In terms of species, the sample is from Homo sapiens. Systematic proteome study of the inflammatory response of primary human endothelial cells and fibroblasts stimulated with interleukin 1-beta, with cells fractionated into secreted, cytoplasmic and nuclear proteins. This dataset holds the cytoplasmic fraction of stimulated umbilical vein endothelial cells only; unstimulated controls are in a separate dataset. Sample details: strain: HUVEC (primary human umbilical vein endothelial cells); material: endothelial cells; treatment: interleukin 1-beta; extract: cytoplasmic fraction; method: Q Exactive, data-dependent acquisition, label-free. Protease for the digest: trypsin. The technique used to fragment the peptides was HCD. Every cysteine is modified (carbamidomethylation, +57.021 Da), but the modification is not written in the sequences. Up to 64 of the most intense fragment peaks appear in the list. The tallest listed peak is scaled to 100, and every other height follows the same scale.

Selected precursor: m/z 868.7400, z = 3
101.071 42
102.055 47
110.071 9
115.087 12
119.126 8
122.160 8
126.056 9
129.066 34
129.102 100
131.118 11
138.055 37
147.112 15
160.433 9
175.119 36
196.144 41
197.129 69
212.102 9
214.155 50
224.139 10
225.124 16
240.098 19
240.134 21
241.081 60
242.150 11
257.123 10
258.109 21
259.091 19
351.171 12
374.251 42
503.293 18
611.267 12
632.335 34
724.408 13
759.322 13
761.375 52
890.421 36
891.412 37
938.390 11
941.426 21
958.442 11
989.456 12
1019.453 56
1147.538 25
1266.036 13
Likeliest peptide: QLEEEKNSLQEQQEEEEEARK isolated at M+1 (85%) / another sequence or form (15%)
Modifications: none
Theoretical neutral mass: 2602.1994 Da
From protein: Myosin-10 (MYH10, P35580)
Location: 1340-1360
Species: Homo sapiens
Matched peaks: [(101.07, "a1"), (102.06, "immonium E"), (129.10, "y1-H2O"), (147.11, "y1"), (214.16, "a2"), (224.14, "b2-H2O"), (225.12, "b2-NH3"), (242.15, "b2"), (374.25, "y3"), (503.29, "y4"), (611.27, "b5-H2O"), (632.34, "y5"), (761.38, "y6"), (890.42, "y7"), (941.43, "b8-NH3"), (958.44, "b8"), (1019.45, "y8")]